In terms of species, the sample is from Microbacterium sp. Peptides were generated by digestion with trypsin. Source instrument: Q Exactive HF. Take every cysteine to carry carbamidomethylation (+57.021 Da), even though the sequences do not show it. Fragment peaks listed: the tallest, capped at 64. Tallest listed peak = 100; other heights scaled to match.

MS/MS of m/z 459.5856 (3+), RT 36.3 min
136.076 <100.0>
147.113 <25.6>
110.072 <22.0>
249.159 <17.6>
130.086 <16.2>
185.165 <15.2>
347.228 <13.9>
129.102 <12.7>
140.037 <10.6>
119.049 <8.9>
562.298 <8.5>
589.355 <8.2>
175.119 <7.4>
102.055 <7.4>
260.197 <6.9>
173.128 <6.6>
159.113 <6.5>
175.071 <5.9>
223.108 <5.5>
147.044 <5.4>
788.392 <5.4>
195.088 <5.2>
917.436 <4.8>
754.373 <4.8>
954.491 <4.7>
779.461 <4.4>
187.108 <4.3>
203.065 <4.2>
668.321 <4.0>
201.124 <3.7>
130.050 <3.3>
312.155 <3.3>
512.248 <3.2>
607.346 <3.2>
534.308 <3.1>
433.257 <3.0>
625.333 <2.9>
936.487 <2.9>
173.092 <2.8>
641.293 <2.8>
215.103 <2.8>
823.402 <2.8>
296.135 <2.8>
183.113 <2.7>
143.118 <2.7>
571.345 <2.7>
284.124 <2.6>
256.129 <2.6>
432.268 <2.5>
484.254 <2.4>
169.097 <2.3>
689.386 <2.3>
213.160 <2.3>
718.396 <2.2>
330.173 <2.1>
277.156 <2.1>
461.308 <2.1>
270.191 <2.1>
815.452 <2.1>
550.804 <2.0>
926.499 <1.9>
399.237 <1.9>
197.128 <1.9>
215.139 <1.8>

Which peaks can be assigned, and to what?
147.113 [y(1) +K], 260.197 [y(2) +I], 347.228 [y(3) +S], 589.355 [y(5) +EI], 718.396 [y(6) +E], 815.452 [y(7) +P], 550.804 [y(9)(2+) +RE], 607.346 [y(10)(2+) +L], 277.156 [b(2) +YL], 433.257 [b(3) +R], 562.298 [b(4) +E], 788.392 [b(6) +PE], 917.436 [b(7) +E], 129.102 [y(1)-H2O], 130.086 [y(1)-NH3], 571.345 [y(5)-H2O], 249.159 [a(2)], 173.128 [int IS-CO], 183.113 [int IS-H2O], 201.124 [int IS], 270.191 [int LR], 399.237 [int LRE], 512.248 [int REPE], 102.055 [immonium E], 136.076 [immonium Y]

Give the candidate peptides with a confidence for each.
YLREPEEISIK (confidence 0.99)

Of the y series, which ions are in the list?
y1, y2, y3, y5, y6, y7, y9 and y10.

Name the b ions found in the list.
b2, b3, b4, b6 and b7.